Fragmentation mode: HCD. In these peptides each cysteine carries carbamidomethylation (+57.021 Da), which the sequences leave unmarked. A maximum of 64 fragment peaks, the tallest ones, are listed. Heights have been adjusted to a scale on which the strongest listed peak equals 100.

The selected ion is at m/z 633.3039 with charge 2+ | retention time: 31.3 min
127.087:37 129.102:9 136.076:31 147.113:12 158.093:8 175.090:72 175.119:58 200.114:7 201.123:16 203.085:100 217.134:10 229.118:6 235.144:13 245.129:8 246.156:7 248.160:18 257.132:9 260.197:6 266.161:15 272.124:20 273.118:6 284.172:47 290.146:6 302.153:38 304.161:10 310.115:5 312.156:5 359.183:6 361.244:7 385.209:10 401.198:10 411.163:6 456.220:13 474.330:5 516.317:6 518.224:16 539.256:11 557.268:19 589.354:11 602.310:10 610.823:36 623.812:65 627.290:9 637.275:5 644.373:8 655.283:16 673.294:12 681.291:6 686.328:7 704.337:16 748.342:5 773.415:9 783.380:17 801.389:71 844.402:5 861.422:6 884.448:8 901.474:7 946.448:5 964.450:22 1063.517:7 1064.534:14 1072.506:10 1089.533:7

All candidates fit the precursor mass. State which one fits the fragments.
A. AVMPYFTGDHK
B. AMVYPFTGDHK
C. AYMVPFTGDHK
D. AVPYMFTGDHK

It's B: AMVYPFTGDHK. Count of matched b and y ions: 7 for A, 11 for B, 7 for C and 5 for D.

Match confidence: secure
Labelled peaks:
129.102 → y1-H2O
136.076 → Y immonium
147.113 → y1
175.090 → a2
203.085 → b2
217.134 → int. PF-CO
245.129 → int. PF
266.161 → y2-H2O
284.172 → y2
302.153 → b3
310.115 → int. GDH
401.198 → y7++
411.163 → int. TGDH
456.220 → y4
518.224 → int. PFTGD
539.256 → y5-H2O
557.268 → y5
655.283 → int. PFTGDH
686.328 → y6-H2O
704.337 → y6
783.380 → y7-H2O
801.389 → y7
946.448 → y8-H2O
964.450 → y8
1063.517 → y9